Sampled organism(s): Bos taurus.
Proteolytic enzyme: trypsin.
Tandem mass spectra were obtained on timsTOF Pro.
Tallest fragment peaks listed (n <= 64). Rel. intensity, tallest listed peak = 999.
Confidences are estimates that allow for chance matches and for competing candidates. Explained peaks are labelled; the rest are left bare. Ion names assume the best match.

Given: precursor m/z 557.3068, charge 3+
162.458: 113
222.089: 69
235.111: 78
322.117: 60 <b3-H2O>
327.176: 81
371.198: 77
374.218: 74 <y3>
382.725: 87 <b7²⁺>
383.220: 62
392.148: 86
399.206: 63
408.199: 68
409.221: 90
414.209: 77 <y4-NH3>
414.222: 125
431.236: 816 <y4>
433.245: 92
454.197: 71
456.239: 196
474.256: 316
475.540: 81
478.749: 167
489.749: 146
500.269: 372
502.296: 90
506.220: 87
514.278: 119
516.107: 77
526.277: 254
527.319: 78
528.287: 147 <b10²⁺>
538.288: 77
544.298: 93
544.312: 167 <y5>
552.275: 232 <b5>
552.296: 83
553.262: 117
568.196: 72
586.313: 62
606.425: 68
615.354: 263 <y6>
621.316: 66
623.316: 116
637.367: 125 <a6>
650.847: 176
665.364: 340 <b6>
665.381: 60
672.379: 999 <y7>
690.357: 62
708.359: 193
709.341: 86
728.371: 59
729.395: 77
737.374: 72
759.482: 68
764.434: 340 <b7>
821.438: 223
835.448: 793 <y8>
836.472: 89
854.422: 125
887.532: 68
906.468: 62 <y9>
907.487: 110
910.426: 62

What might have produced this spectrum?
SHDIVLVAYGALGAQR (secure)

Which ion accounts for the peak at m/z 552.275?
What appears at m/z 552.275 is b5, namely the first 5 residues (SHDIV), charge 1+.

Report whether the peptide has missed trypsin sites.
Zero.

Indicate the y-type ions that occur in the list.
y3, y4, y5, y6, y7, y8 and y9.

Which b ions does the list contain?
b5, b6, b7 and b10.